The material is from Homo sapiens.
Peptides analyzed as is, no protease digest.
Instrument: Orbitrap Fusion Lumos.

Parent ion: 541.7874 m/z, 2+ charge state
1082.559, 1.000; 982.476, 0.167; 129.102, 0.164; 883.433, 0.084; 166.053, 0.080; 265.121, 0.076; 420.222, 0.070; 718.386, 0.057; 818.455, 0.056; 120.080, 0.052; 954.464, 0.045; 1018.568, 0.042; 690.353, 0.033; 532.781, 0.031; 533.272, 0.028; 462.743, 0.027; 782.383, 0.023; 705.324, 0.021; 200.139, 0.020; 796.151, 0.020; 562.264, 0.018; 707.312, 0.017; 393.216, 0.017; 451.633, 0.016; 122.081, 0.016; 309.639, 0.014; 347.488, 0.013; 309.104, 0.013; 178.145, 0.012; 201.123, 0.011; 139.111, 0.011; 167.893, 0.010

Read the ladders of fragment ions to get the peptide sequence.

The 2+ precursor at m/z 541.7874 corresponds to a neutral mass of 1081.560 Da.

Series: y; read from: C-terminus; start: water plus a proton (19.018):
y1 166.053: +147.035 = M(+15.99)
y2 265.121: +99.068 = V
y3 393.216: +128.095 = K
y 782.383: +389.167 = a stretch of undetermined residues
y 883.433: +101.050 = T
y 954.464: +71.031 = A
Difference between MH+ and the last y ion: 128.10 = K

The b ions, taken from the N-terminus, build up from a proton (1.007):
b2 200.139: +199.132 = a mass that would fit A + K
b 690.353: +490.214 = a stretch of undetermined residues
b 818.455: +128.102 = K
From the end of the b ladder to the whole peptide (MH+, less water): 246.10 = a mass that would fit M(+15.99) + V

Combined: KAT<gap 389.167>KVM[+15.9949]. These steps give only the mass of each gap.

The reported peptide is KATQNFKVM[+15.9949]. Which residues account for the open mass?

- QNF: calculated 389.170, observed 389.167
Whole peptide: calculated 1081.559 Da, measured 1081.560.

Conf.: 99%
Annotated peaks: 166.05 (y1), 265.12 (y2), 393.22 (y3), 782.38 (y6), 883.43 (y7), 954.46 (y8), 200.14 (b2), 690.35 (b6), 818.46 (b7), 201.12 (y2-CH4SO), 718.39 (y6-CH4SO), 532.78 (parent-H2O++), 533.27 (parent-NH3++), 1082.56 (parent), 120.08 (immonium F)